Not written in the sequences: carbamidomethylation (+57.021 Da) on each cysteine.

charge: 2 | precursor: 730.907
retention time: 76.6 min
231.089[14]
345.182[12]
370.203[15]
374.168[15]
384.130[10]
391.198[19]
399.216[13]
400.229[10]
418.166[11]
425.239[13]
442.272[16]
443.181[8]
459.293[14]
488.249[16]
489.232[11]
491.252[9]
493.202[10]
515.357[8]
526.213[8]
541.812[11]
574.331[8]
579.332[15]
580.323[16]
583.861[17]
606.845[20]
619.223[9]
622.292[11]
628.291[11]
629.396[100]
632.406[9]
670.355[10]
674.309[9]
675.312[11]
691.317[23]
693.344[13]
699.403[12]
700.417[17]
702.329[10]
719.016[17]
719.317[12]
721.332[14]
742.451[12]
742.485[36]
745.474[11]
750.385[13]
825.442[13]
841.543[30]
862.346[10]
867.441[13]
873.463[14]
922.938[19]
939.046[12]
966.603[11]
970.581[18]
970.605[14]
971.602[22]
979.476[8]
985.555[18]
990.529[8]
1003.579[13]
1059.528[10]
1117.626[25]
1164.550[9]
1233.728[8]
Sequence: TELM[Oxidation]EVIGLALQK
P(correct): 99%
Share of listed intensity explained: 28%; Cleavages seen: 6 of 12; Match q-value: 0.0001; Protein: alcohol dehydrogenase (SAMN05444388_11243, A0A1M5TUD4); Species: Flavobacterium johnsoniae; Precursor neutral mass: 1459.799 Da; Order taken from the database: T1-L3, G8-L9, A10-K13
Explained peaks:
231.089[14] n/a
345.182[12] n/a
370.203[15] n/a
374.168[15] n/a
384.130[10] n/a
391.198[19] n/a
399.216[13] n/a
400.229[10] n/a
418.166[11] n/a
425.239[13] n/a
442.272[16] y4-NH3
443.181[8] n/a
459.293[14] y4
488.249[16] n/a
489.232[11] n/a
491.252[9] n/a
493.202[10] n/a
515.357[8] n/a
526.213[8] n/a
541.812[11] n/a
574.331[8] n/a
579.332[15] n/a
580.323[16] n/a
583.861[17] n/a
606.845[20] y11-H2O++
619.223[9] n/a
622.292[11] n/a
628.291[11] n/a
629.396[100] y6
632.406[9] n/a
670.355[10] n/a
674.309[9] n/a
675.312[11] n/a
691.317[23] n/a
693.344[13] n/a
699.403[12] n/a
700.417[17] n/a
702.329[10] n/a
719.016[17] n/a
719.317[12] b6
721.332[14] n/a
742.451[12] n/a
742.485[36] y7
745.474[11] n/a
750.385[13] n/a
825.442[13] n/a
841.543[30] y8
862.346[10] n/a
867.441[13] n/a
873.463[14] n/a
922.938[19] n/a
939.046[12] n/a
966.603[11] n/a
970.581[18] n/a
970.605[14] y9
971.602[22] n/a
979.476[8] n/a
985.555[18] n/a
990.529[8] n/a
1003.579[13] n/a
1059.528[10] n/a
1117.626[25] y10
1164.550[9] n/a
1233.728[8] n/a

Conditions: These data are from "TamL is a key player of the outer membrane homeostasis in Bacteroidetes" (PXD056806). This one is from Flavobacterium johnsoniae. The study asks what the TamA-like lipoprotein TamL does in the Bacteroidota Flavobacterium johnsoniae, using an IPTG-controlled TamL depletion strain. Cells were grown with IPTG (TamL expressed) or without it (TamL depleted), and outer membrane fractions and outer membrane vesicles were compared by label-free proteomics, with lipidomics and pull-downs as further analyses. Outer membrane or OMV proteins digested by FASP with trypsin; nanoLC (C18 Aurora 25 cm, 60 min gradient) on timsTOF Pro with DDA-PASEF. The protein sample was treated with trypsin for digestion. The measurements were made on timsTOF Pro.